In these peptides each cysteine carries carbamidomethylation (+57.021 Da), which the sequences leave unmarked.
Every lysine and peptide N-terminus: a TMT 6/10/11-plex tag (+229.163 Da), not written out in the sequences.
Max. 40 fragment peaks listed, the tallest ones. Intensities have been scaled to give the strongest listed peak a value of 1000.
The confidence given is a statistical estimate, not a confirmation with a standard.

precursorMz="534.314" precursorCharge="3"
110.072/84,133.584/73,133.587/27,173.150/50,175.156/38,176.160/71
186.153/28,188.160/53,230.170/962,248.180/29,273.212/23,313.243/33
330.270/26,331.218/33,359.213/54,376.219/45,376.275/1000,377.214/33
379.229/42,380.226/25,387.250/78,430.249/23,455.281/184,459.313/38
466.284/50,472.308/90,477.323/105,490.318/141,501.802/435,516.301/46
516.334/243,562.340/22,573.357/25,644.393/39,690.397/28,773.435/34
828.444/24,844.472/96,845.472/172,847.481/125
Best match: KADHEADK (confidence 85%)
Monoisotopic mass: 1599.9189 Da
Share of listed intensity explained: 46%
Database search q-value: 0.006
Measured neutral mass: 1599.920 Da
Residues whose order the peaks leave open: K1-D3, H4-E5, A6-D7
Annotation: immonium H at 110.072 | intact tag at 230.170 | y1 at 376.275 | b3^2+ at 387.250 | y3 at 562.340 | y5 at 828.444

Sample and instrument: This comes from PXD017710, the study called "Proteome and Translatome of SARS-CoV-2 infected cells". Source species: Homo sapiens. The sample: run type: fraction series; material: cells; fraction: 3. Proteins were subjected to digestion with trypsin. Fragmentation was carried out by HCD, with Q Exactive HF as the instrument.